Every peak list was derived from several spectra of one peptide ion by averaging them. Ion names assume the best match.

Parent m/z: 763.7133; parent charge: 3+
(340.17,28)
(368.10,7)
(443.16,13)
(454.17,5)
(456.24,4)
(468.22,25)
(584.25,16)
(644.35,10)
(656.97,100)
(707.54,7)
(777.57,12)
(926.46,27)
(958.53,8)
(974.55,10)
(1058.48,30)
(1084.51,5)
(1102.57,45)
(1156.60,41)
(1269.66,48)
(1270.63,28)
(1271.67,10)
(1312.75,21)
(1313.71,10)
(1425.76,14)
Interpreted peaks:
468.22 → y4
926.46 → y8
1156.60 → y10 +VM
1269.66 → y11 +L
1425.76 → y13 +GV
777.57 → y15++ +GA
656.97 → y19+++
1270.63 → y11 13C
Best match: DGFVMGEGAGVLVMESLEHAIK - 90%
Molecular formula: C100H161N25O32S2
Matched intensity: 56%
Order taken from the database: D1-F3, V4-E7, G8-A9, G10-V11, V13-M14, E15-E18, H19-K22

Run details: Sample organism: Zea mays. Fragmentation type: HCD. The fragment scans are low resolution (about ±0.5 m/z).